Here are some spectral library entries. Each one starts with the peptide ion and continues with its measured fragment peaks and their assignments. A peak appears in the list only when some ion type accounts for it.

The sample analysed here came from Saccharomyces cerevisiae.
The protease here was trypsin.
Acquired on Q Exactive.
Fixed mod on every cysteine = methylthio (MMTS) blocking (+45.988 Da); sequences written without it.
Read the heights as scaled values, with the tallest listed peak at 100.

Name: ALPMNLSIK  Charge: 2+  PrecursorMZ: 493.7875
'802.446' '36' y7
'705.395' '28' y6
'574.354' '23' y5
'543.259' '8' PMNLS internal
'460.312' '4' y4
'456.226' '6' LPMN internal
'401.727' '61' y7^2
'347.229' '8' y3
'343.143' '14' PMN internal
'260.196' '5' y2
'229.100' '7' PM internal
'228.134' '2' NL internal
'211.144' '5' LP internal
'201.122' '3' LS internal
'201.105' '14' PM-CO internal
'185.128' '17' b2
'183.149' '6' LP-CO internal
'173.128' '2' LS-CO internal
'157.133' '73' a2
'147.112' '20' y1
'130.086' '11' y1-NH3
'129.102' '19' y1-H2O
'104.053' '2' imm. M
'87.056' '4' imm. N
'86.097' '100' imm. L/I
'84.081' '15' imm. K-NH3
'70.066' '54' imm. P
Assignment confidence: very high

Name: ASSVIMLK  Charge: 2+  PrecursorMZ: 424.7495
'690.417' '5' y6
'504.314' '19' y4
'391.234' '10' y3
'300.190' '6' SVI internal
'260.196' '18' y2
'245.130' '5' IM internal
'228.096' '3' b3-H2O
'187.107' '11' SV internal
'159.112' '39' SV-CO internal
'159.076' '5' b2
'147.112' '32' y1
'141.063' '3' b2-H2O
'131.080' '22' a2
'130.085' '26' y1-NH3
'129.101' '33' y1-H2O
'86.096' '100' imm. L/I
'84.081' '30' imm. K-NH3
'72.081' '47' imm. V
'60.045' '15' imm. S
Assignment confidence: very high

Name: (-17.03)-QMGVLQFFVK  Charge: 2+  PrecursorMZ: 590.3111
'781.459' '39' y6
'668.370' '6' y5
'651.351' '11' y5-NH3
'540.310' '33' y4
'399.170' '7' b4
'393.249' '13' y3
'389.218' '12' LQF internal
'371.174' '38' a4
'246.180' '18' y2
'147.112' '46' y1
'130.086' '17' y1-NH3
'129.102' '56' y1-H2O
'120.081' '31' imm. F
'101.071' '19' imm. Q
'86.097' '100' imm. L/I
'84.081' '23' imm. K-NH3
'84.045' '27' a1
Assignment confidence: high